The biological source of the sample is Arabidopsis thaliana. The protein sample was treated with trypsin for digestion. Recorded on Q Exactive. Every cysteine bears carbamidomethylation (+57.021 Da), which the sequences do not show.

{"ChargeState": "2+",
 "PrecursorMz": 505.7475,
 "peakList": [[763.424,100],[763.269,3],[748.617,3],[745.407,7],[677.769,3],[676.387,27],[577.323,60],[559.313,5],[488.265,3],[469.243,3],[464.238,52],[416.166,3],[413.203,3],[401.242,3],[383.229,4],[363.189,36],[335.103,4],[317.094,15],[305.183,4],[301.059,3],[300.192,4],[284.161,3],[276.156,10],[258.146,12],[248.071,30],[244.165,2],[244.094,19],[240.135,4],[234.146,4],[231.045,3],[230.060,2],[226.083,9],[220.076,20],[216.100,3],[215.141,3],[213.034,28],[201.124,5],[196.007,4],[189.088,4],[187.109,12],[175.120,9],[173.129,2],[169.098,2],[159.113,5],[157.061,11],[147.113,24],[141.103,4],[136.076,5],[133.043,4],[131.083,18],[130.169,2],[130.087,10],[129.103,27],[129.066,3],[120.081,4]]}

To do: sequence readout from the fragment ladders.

A neutral mass of 1009.480 Da follows from the precursor at m/z 505.7475 with charge 2+.

The y-ion series, read from the C-terminus, with a start of 19.018 (water plus a proton):
y1 147.113: +128.095 = K
y2 276.156: +129.043 = E
y3 363.189: +87.033 = S
y4 464.238: +101.049 = T
y5 577.323: +113.085 = L/I
y6 676.387: +99.064 = V
y7 763.424: +87.037 = S
Whole peptide (MH+) minus the last y ion: 247.06 = a gap that may be C(+57.02) + S (this step gives no order)

b series, reading in from the N-terminus, initial value a proton (1.007):
b2 248.071: +247.064 = a gap that may be C(+57.02) + S (this step gives no order)
b3 335.103: +87.032 = S

Result: (247.064 Da)SVLTSEK, incomplete where a mass is shown. Leu and Ile weigh the same, so both are written L.

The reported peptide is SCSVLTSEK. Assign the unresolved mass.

247.064 Da is SC[+57.0215], whose residues add up to 247.063.
The whole peptide comes to 1009.475 Da, against 1009.480 measured.

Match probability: 0.99
Peak annotations: y1-H2O 129.103; y1-NH3 130.087; Imm-C(cam) 133.043; y1 147.113; internal SV-CO 159.113; internal SV-H2O 169.098; internal SV 187.109; internal TS 189.088; internal LT 215.141; a2 220.076; b2-H2O 230.060; b2 248.071; y2-H2O 258.146; y2 276.156; internal SVL 300.192; b3-H2O 317.094; b3 335.103; y3 363.189; internal SVLT 401.242; b4-H2O 416.166; y4 464.238; y5-H2O 559.313; y5 577.323; y6 676.387; y7-H2O 745.407; y7 763.424